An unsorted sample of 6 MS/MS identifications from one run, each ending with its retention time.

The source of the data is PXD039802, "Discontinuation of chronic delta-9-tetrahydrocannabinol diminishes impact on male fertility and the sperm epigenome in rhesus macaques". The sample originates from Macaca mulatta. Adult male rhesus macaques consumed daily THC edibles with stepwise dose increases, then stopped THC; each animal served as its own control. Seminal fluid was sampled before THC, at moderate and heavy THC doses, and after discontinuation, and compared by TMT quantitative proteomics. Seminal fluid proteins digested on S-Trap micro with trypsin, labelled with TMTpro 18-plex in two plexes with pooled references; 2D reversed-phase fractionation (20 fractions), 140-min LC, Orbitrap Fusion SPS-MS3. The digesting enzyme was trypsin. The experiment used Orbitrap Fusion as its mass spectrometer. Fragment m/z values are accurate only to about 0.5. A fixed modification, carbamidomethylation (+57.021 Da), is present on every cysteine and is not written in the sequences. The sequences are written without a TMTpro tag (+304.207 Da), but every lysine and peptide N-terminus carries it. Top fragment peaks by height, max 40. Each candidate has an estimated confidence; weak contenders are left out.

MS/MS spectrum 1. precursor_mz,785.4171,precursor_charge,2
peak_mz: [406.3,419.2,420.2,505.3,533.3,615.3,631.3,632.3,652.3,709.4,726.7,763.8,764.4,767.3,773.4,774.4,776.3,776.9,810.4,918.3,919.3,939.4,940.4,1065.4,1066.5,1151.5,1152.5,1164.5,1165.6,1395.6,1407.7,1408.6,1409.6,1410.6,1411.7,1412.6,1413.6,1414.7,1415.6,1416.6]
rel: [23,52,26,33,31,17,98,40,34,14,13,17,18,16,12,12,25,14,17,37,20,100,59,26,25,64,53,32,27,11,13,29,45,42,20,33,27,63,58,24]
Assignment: TVFGTEPDMIR
Confidence in the match: 99%
Peak annotations:
y3+ 419.2
y5+ 631.3
y8+ 918.3
y9+ 1065.4
y9++ 533.3
y10+ 1164.5
b1+ 406.3
b2+ 505.3
b3+ 652.3
b4+ 709.4
b5+ 810.4
b6+ 939.4
b8+ 1151.5
b10+ 1395.6
prec-H2O++ 776.3
y5+ M+1 632.3
y8+ M+1 919.3
b6+ M+1 940.4
b8+ M+1 1152.5
y10+ M+1 1165.6
tR = 75.9 min

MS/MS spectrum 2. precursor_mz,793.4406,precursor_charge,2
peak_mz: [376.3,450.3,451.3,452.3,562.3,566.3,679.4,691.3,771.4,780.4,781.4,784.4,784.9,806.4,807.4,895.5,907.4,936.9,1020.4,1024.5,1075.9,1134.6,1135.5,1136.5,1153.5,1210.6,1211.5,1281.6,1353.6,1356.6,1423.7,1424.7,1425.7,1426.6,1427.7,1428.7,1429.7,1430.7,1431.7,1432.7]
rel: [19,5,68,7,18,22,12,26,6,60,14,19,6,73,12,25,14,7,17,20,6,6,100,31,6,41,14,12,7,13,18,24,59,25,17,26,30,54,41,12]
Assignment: AWEDTLDK
Confidence in the match: 99%
Peak annotations:
y1+ 451.3
y2+ 566.3
y3+ 679.4
y4+ 780.4
y5+ 895.5
y6+ 1024.5
y7+ 1210.6
b1+ 376.3
b2+ 562.3
b3+ 691.3
b4+ 806.4
b5+ 907.4
b6+ 1020.4
b7+ 1135.5
prec-H2O++ 784.4
y1+ M+1 452.3
y4+ M+1 781.4
b4+ M+1 807.4
b7+ M+1 1136.5
y7+ M+1 1211.5
tR = 74.0 min

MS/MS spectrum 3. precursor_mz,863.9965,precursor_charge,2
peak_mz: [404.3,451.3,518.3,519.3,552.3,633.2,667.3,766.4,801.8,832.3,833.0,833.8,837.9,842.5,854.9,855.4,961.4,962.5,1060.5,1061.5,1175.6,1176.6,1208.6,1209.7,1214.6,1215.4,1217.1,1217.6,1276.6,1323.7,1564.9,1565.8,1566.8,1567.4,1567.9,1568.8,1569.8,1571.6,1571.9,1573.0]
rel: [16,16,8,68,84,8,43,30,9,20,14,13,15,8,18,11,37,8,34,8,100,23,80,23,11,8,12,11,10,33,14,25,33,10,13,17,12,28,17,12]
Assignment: VDGGTQVVDTK
Confidence in the match: 99%
Peak annotations:
y1+ 451.3
y2+ 552.3
y3+ 667.3
y4+ 766.4
y9+ 1208.6
y10+ 1323.7
b1+ 404.3
b2+ 519.3
b4+ 633.2
b7+ 961.4
b8+ 1060.5
b9+ 1175.6
b10+ 1276.6
prec-H2O++ 854.9
b7+ M+1 962.5
b8+ M+1 1061.5
b9+ M+1 1176.6
y9+ M+1 1209.7
tR = 54.8 min

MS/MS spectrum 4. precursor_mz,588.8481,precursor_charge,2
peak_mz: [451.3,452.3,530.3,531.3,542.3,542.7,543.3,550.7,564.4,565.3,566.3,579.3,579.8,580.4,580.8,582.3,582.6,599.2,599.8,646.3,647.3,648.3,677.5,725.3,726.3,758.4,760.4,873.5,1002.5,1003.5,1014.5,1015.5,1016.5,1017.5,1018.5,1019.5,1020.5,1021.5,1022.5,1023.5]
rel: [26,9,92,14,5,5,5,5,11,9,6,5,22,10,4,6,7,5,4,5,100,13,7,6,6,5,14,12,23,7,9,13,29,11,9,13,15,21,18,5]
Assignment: NIDILER
Confidence in the match: 98%
Peak annotations:
y4+ 530.3
y6+ 758.4
b3+ 647.3
b4+ 760.4
b5+ 873.5
b6+ 1002.5
prec-H2O++ 579.8
y4+ M+1 531.3
b3+ M+1 648.3
b6+ M+1 1003.5
tR = 66.2 min

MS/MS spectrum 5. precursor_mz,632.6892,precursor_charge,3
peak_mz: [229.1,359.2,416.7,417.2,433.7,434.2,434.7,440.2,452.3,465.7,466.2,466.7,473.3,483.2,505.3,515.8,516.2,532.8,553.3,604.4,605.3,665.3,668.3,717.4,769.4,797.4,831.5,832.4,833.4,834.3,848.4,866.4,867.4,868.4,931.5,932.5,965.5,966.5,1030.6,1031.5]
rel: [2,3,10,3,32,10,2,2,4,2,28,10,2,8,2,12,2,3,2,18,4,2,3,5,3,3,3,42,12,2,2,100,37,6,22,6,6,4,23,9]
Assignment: EAVLDVVPTDIHQR
Confidence in the match: 99%
Peak annotations:
y3+ 440.2
y4+ 553.3
y5+ 668.3
y6+ 769.4
y7+ 866.4
y7++ 433.7
y8+ 965.5
y8++ 483.2
y9++ 532.8
b1+ 434.2
b2+ 505.3
b3+ 604.4
b4+ 717.4
b5+ 832.4
b5++ 416.7
b6+ 931.5
b6++ 466.2
b7+ 1030.6
b7++ 515.8
b12++ 797.4
y7-H2O+ 848.4
b3+ M+1 605.3
b5+ M+1 833.4
y7+ M+1 867.4
b6+ M+1 932.5
y8+ M+1 966.5
b7+ M+1 1031.5
tR = 70.7 min

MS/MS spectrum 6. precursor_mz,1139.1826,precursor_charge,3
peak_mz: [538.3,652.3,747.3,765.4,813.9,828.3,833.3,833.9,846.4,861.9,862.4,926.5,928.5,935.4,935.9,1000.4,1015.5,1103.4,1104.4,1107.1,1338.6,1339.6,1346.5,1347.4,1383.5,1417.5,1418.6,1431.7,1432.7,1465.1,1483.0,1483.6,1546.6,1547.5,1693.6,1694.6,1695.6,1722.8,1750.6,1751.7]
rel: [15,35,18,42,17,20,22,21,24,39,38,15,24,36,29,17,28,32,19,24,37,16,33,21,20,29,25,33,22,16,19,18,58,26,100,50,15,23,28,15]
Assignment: QCM[+15.9949]DTFGGEAEFGPTECYSYLNSK
Confidence in the match: 99%
Peak annotations:
y2+ 538.3
y3+ 652.3
y4+ 765.4
y5+ 928.5
y6+ 1015.5
y8+ 1338.6
y11++ 833.3
y12+ 1722.8
y12++ 861.9
y13++ 935.4
y14++ 1000.4
b6+ 1103.4
b9+ 1346.5
b10+ 1417.5
b11+ 1546.6
b12+ 1693.6
b13+ 1750.6
y13-H2O++ 926.5
b23++ or y23-H2O++ 1483.0
b6+ M+1 1104.4
y8+ M+1 1339.6
b9+ M+1 1347.4
b10+ M+1 1418.6
b11+ M+1 1547.5
b12+ M+1 1694.6
b13+ M+1 1751.7
tR = 91.1 min